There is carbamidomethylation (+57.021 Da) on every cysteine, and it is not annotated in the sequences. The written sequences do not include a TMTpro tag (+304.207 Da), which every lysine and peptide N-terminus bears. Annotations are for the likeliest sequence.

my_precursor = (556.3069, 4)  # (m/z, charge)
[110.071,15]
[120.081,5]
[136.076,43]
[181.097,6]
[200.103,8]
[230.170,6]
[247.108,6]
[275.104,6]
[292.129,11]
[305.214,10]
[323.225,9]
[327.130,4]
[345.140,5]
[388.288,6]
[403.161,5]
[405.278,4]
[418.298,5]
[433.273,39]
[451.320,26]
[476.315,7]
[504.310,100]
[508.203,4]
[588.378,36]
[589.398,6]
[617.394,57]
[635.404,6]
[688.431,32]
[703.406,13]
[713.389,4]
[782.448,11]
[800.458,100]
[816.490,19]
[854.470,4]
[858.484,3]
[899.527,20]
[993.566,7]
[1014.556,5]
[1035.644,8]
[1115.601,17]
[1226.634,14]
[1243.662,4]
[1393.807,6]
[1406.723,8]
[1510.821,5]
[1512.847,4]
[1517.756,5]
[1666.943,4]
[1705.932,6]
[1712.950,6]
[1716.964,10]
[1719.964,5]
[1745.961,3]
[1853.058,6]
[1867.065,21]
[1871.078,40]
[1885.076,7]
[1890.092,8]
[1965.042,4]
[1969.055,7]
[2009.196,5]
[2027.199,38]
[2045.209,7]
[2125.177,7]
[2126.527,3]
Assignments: 451.32 is y1; 588.38 is y2; 703.41 is y3; 800.46 is y4; 899.53 is y5; 1014.56 is y6; 1115.60 is y7; 1243.66 is y8; 1406.72 is y9; 433.27 is b1; 504.31 is b2; 617.39 is b3; 688.43 is b4; 816.49 is b5; 782.45 is y4-H2O; 1226.63 is y8-NH3; 1517.76 is y10-NH3; 405.28 is a1; 476.32 is a2; 589.40 is a3; 200.10 is AQ internal; 292.13 is QY internal; 327.13 is QTD-H2O internal; 345.14 is QTD internal; 508.20 is YQTD internal; 110.07 is imm H; 136.08 is imm Y; 305.21 is tag ion
Suggested sequence: QALAQYQTDVPDHK - 99%
Formula: C86[13C]14H158N22[15N]4O30
Calculated mass: 2221.1988 Da
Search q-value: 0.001
Source protein: Complement C3 (C3, A6KQR3)
Protein positions: 1277-1290

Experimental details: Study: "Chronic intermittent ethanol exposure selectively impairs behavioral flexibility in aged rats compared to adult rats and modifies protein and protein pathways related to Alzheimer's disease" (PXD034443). Sample organism: Rattus norvegicus. Sample conditions: material: hippocampus; time: young adult (8 weeks old at start); tmt mix: ethanol gavage and water gavage rats; fraction: 23. Protein cleavage by trypsin. Instrument = Q Exactive HF.